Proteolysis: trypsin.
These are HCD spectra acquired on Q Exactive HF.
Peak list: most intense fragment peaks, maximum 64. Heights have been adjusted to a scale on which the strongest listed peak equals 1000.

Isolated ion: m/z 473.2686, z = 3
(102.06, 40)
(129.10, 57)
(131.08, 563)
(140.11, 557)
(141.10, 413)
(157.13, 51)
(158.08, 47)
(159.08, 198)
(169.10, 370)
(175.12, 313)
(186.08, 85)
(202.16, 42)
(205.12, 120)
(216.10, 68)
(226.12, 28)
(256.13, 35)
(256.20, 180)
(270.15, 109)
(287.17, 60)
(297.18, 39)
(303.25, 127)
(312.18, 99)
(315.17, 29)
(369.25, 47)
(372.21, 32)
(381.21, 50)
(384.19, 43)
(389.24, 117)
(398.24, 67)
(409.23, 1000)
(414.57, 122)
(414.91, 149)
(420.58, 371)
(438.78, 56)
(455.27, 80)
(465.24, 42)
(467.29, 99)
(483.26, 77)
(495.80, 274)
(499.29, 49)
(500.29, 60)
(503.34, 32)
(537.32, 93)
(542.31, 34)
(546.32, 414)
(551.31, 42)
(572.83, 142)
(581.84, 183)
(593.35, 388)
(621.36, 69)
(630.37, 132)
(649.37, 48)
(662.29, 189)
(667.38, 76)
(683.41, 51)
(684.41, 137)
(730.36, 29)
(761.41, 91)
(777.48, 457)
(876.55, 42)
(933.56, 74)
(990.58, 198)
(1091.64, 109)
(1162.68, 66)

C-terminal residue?
The residue is arginine (R).

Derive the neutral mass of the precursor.
1416.784 Da, the result of (m/z minus 1.00728) times 3.

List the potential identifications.
SAPATGGVK[Propionyl]K[Propionyl]PHR
Confidence in the match: 90%
Could also be: none found

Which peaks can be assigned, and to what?
y3 at 409.23 | a2 at 131.08 | y5 at 777.48 | y9^2 at 546.32 | internal AP-28 at 141.10 | y4 at 593.35 | y11^3 at 420.58 | internal AP at 169.10 | y1 at 175.12 | y8^2 at 495.80 | b2 at 159.08 | y8 at 990.58 | y10^2 at 581.84 | y10-18^2 at 572.83 | y11^2 at 630.37 | y3^2 at 205.12 | y5^2 at 389.24 | y9 at 1091.64 | internal PAT at 270.15 | y2 at 312.18 | y7^2 at 467.29 | y9-18^2 at 537.32 | internal PATGGV at 483.26 | y7 at 933.56 | y11-18^2 at 621.36 | internal TGG at 216.10 | internal GGVK[Propionyl] at 398.24 | y10 at 1162.68 | y6^2 at 438.78 | internal K[Propionyl]K[Propionyl] at 369.25 | internal PATGG at 384.19 | y6 at 876.55 | y4^2 at 297.18 | b3 at 256.13 | internal TGGV at 315.17